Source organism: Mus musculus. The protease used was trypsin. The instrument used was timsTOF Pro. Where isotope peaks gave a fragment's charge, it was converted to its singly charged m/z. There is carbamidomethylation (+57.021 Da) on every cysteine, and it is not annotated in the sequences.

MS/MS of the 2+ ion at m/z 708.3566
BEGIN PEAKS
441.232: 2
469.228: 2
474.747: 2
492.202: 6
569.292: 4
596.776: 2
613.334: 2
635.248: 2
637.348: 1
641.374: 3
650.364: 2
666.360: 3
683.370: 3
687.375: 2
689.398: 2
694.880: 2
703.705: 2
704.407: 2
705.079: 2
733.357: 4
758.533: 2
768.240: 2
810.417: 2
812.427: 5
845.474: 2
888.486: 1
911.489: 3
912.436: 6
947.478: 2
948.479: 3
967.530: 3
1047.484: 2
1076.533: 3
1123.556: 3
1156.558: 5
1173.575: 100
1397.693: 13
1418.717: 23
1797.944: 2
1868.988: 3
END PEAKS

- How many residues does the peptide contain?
  Its length is 11 residues.

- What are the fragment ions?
  - y4, 492.202
- y6, 733.357
- y7, 947.478
- y8, 1076.533
- y9, 1173.575
- b4, 469.228
- b5, 683.370
- y9-NH3, 1156.558
- a4, 441.232
- internal-PEK[hydroxyisobutyryl]Q, 569.292

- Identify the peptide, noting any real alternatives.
  ELPEK[hydroxyisobutyryl]QIDDSR
Posterior probability: 90%
Not ruled out: none close